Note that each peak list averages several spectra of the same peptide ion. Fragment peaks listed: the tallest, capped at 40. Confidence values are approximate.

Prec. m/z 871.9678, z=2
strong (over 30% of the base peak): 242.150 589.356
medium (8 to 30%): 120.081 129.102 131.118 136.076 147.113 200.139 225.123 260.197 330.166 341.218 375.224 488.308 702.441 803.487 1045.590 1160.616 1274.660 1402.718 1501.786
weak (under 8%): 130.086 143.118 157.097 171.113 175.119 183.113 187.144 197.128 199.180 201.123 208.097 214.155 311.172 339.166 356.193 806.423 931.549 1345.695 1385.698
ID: IQVGANDNQTITIDLK (confidence 99%)
Formula: C74H127N21O27
Calculated monoisotopic mass: 1741.9210 Da
Bonds covered: 14 of 15
Protein match: Flagellin (fliC, P04949)
Position in protein: 146-161
Protein's organism: Escherichia coli
Peak labels: y1-H2O 129.10, y1-NH3 130.09, y1 147.11, internal-VG 157.10, a2 214.16, b2-NH3 225.12, b2 242.15, y2 260.20, internal-TID 330.17, b3 341.22, internal-QVGA 356.19, y3 375.22, y4 488.31, y5 589.36, y6 702.44, y7 803.49, y15-H2O++ 806.42, y8 931.55, y9 1045.59, y10 1160.62, y11 1274.66, y12 1345.70, y13-NH3 1385.70, y13 1402.72, y14 1501.79

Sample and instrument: Species sampled: Escherichia coli. MS2 fragmentation method: HCD.